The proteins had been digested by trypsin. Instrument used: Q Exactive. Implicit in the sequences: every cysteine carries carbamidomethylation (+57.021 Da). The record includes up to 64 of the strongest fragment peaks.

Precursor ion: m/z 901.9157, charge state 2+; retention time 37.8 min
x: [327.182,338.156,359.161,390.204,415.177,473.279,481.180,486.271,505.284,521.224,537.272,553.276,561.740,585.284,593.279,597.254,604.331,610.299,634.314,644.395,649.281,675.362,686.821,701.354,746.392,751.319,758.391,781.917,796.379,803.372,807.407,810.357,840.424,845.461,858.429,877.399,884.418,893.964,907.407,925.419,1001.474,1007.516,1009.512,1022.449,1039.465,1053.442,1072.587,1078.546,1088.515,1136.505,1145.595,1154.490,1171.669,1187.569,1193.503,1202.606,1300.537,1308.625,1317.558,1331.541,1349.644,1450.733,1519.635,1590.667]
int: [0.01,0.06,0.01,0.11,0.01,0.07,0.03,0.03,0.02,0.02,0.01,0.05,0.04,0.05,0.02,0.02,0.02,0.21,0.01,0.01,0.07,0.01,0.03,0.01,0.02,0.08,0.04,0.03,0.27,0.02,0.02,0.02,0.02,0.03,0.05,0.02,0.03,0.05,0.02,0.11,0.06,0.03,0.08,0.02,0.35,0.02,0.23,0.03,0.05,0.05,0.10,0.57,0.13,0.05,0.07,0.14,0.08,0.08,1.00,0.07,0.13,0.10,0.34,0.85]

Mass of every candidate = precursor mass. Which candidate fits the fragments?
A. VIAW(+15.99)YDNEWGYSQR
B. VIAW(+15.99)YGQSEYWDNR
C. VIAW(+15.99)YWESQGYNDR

A
The counts of b and y ions that match are 10 for A, 5 for B and 5 for C.

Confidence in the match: 90%
Marked peaks: {"553.28": "y4", "610.30": "y5", "796.38": "y6", "925.42": "y7", "1039.47": "y8", "1154.49": "y9", "1317.56": "y10", "1519.64": "y11", "1590.67": "y12", "486.27": "b4", "907.41": "y7-H2O", "1300.54": "y10-NH3", "751.32": "y11-H2O 2+"}